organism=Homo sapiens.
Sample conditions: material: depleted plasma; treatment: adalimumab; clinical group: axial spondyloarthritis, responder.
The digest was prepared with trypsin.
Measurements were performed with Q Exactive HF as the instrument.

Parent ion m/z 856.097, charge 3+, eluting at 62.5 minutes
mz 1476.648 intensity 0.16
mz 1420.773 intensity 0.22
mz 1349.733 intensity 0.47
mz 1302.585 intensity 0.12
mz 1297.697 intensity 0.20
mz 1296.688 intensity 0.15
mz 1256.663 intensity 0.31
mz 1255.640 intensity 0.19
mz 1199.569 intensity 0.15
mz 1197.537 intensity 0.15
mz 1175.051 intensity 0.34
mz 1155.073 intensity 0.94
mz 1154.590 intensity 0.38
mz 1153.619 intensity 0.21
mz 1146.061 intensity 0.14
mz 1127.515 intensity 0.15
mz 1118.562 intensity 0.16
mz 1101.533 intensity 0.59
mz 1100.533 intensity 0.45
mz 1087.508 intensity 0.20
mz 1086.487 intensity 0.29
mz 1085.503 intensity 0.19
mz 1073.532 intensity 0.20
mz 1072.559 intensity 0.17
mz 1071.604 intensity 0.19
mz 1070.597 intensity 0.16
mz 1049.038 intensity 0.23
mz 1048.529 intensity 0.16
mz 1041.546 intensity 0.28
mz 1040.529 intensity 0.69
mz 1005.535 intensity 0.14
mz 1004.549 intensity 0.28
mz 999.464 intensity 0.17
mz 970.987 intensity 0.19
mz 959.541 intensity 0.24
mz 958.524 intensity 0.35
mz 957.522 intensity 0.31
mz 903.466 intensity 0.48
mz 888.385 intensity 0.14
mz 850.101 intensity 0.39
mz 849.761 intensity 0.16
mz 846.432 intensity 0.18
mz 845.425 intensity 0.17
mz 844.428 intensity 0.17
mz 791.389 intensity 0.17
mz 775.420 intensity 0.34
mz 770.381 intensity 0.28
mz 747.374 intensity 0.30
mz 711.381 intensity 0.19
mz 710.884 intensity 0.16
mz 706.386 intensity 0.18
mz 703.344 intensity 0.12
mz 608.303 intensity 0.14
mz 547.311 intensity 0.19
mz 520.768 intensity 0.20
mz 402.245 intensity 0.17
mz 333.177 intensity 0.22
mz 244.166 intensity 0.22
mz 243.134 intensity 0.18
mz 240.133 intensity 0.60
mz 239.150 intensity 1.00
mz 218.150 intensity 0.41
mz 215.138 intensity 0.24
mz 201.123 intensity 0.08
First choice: QKPDGVFQ(deam)EDAPVIHQEMIGGLR as its M+1 isotope (medium, 70%); or Q(deam)KPDGVFQEDAPVIHQEMIGGLR as its M+1 isotope (very low, 20%)
Source protein: Complement C3 (C3, P01024)
Protein positions: 1112-1134
Precursor neutral mass: 2565.269 Da (M+1 peak)
Peak annotations, assuming the first:
239.150 → b2-H2O
240.133 → b2-NH3
402.245 → y4
520.768 → y9²⁺
608.303 → b6-NH3
710.884 → y13²⁺
711.381 → y13²⁺ iso1
770.381 → y21³⁺
775.420 → y7
849.761 → precursor-H2O³⁺
850.101 → precursor-NH3³⁺
903.466 → y8
970.987 → y17²⁺
1040.529 → y9
1049.038 → y19²⁺
1073.532 → b19-H2O²⁺
1127.515 → b10-H2O
1146.061 → y21-H2O²⁺
1153.619 → y10
1155.073 → y21²⁺
1349.733 → y12
1420.773 → y13